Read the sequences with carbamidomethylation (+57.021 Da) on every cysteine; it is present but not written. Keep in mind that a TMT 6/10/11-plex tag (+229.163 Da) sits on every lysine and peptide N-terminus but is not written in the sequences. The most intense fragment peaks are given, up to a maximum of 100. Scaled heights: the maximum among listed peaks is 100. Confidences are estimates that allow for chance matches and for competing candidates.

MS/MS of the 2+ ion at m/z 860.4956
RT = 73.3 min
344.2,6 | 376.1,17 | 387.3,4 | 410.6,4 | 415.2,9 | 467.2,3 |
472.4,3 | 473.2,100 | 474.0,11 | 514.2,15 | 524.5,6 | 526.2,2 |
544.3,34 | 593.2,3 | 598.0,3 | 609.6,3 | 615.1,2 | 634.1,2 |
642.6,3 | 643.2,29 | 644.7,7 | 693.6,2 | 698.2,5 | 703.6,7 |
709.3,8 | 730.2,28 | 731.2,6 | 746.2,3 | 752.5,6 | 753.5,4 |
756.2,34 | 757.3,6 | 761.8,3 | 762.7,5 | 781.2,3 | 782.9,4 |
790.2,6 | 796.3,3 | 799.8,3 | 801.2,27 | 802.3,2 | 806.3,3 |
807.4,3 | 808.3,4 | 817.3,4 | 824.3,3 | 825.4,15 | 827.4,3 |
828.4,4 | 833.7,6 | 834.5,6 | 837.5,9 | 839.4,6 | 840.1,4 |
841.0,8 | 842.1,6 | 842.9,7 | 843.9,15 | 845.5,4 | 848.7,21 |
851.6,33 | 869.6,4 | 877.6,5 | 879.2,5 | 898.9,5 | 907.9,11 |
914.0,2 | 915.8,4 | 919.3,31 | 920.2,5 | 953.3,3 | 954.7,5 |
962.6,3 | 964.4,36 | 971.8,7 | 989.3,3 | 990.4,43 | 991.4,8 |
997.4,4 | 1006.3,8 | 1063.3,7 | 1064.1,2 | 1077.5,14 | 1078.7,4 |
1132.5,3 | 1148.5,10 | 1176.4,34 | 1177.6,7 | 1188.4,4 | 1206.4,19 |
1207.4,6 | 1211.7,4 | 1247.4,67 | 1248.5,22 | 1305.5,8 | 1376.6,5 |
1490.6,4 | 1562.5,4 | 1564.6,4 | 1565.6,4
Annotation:
344.2 → b1
376.1 → y1
415.2 → b2
473.2 → y2
474.0 → y2 iso1
514.2 → b3
526.2 → y3-H2O
544.3 → y3
615.1 → a4
643.2 → b4
730.2 → y4
731.2 → y4 iso1
756.2 → b5
757.3 → b5 iso1
801.2 → y5
802.3 → y5 iso1
851.6 → parent-H2O++
919.3 → b6
920.2 → b6 iso1
964.4 → y6
990.4 → b7
991.4 → b7 iso1
1077.5 → y7
1148.5 → a8
1176.4 → b8
1177.6 → b8 iso1
1188.4 → y8-H2O
1206.4 → y8
1207.4 → y8 iso1
1247.4 → b9
1248.5 → b9 iso1
1305.5 → y9
1376.6 → y10
Proposed peptide: NAVEIYAWAPK
P(correct): 99%
Not ruled out: none
Error: +0.3 ppm
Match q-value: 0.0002
Protein match: Traf2 and NCK-interacting protein kinase (Tnik, P83510)
Residues: 1127-1137
Observed mass: 1718.977 Da
Order not fixed by the main ion series: none

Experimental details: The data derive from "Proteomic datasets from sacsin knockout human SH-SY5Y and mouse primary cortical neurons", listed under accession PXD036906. Organism(s): Mus musculus. The proteins were cleaved with trypsin. Fragmented by CID. Low-resolution MS/MS; allow 0.5 m/z on fragment masses.